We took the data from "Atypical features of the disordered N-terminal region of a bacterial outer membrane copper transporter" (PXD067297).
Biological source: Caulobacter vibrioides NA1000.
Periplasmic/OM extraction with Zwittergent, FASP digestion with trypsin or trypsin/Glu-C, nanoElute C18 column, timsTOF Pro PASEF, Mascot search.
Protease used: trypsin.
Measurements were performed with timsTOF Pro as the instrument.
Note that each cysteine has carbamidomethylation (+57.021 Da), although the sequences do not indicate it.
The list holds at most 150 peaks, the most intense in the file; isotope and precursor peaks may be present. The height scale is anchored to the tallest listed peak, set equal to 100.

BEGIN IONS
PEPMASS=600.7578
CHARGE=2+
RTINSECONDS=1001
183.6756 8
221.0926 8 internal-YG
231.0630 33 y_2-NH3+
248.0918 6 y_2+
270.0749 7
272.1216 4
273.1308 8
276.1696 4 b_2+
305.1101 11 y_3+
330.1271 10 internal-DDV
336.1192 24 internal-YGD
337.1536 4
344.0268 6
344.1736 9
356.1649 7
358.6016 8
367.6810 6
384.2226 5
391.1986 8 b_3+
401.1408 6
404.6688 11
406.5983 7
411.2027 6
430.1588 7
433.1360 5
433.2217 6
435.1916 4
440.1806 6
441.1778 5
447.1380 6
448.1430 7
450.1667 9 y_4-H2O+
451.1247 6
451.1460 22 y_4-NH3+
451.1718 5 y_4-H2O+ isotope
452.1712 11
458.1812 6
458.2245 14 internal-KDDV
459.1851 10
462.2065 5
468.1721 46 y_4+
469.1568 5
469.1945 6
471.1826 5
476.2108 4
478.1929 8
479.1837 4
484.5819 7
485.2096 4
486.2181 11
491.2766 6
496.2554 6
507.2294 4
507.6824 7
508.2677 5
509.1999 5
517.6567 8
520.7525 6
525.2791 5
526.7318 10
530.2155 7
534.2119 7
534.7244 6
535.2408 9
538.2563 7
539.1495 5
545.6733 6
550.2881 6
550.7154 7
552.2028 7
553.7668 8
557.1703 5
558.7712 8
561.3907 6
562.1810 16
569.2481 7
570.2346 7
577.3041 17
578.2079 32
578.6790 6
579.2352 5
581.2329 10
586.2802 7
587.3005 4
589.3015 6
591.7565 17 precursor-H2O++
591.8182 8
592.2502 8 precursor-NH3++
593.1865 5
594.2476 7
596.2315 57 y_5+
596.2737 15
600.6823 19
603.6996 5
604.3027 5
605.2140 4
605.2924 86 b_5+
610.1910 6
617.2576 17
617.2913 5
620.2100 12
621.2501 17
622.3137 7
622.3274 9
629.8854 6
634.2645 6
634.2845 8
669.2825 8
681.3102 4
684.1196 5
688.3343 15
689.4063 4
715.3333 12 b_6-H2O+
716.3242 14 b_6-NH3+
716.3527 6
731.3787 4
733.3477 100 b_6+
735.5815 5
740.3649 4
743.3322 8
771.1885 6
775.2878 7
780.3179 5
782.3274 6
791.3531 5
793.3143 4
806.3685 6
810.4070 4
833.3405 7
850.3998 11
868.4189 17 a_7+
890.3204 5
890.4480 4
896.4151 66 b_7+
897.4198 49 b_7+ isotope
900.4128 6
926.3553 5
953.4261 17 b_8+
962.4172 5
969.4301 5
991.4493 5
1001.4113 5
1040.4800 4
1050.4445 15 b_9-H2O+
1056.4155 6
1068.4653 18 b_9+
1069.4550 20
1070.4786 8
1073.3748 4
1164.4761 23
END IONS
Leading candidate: FKDDVQYGDN 0.99
Modifications: none
Precursor error: -7.0 ppm
Matched intensity: 43%
Organism: Caulobacter vibrioides
Stretches of unproven order: F1-K2, D4-V5